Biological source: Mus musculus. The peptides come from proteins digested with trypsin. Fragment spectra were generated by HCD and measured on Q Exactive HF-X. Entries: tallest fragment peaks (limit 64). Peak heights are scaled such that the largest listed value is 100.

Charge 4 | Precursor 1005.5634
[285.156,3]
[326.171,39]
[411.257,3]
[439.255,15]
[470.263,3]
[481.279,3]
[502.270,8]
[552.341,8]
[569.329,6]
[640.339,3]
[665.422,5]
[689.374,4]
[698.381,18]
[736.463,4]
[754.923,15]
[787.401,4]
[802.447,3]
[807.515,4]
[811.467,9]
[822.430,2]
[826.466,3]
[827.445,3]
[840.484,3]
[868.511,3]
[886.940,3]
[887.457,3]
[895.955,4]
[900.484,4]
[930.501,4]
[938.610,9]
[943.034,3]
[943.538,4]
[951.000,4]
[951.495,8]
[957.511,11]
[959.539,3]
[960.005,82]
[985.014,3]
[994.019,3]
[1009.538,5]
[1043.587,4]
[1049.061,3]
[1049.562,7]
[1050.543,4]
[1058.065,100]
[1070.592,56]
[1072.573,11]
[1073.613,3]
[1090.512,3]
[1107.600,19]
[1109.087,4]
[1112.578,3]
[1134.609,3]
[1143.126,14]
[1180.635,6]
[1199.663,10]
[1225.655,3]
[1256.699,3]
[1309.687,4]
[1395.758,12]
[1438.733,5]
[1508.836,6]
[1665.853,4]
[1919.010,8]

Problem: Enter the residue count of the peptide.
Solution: 36 residues.

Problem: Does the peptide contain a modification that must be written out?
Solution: No modifications to list.

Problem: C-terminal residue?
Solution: Lysine, written K.

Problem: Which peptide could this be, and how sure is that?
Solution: GILDAVKEMIPLDLLLAVPVPGVNIEEHLQLRQEEK - confident, 99%

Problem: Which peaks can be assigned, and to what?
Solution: y6 = 802.447, y7 = 930.501, y8 = 1043.587, y9 = 1180.635, y10 = 1309.687, y11 = 1438.733, y13 = 1665.853, y16 = 1919.010, y16++ = 960.005, y16+++ = 640.339, y17++ = 1009.538, y18++ = 1058.065, y19++ = 1107.600, y20++ = 1143.126, y21++ = 1199.663, b5 = 470.263, b6 = 569.329, b8 = 826.466, b9 = 957.511, b10 = 1070.592, b13 = 1395.758, b13++ = 698.381, b14 = 1508.836, b14++ = 754.923, b15++ = 811.467, y16-H2O++ = 951.000, y16-NH3++ = 951.495, y18-H2O++ = 1049.061, y18-NH3++ = 1049.562, y20-NH3++ = 1134.609, b13-H2O++ = 689.374, int. PLD = 326.171, int. IPLD = 439.255, int. PGVNI = 481.279, int. KEMI = 502.270, int. PLDLL = 552.341, int. PLDLLL = 665.422

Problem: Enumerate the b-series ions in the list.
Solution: b5, b6, b8, b9, b10, b13, b14 and b15.

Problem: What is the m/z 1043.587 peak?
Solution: m/z 1043.587 is due to y8, that is, the last 8 residues (LQLRQEEK), charge 1+.

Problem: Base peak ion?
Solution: That peak, m/z 1058.065, is y18++: the last 18 residues (PVPGVNIEEHLQLRQEEK), charge 2+.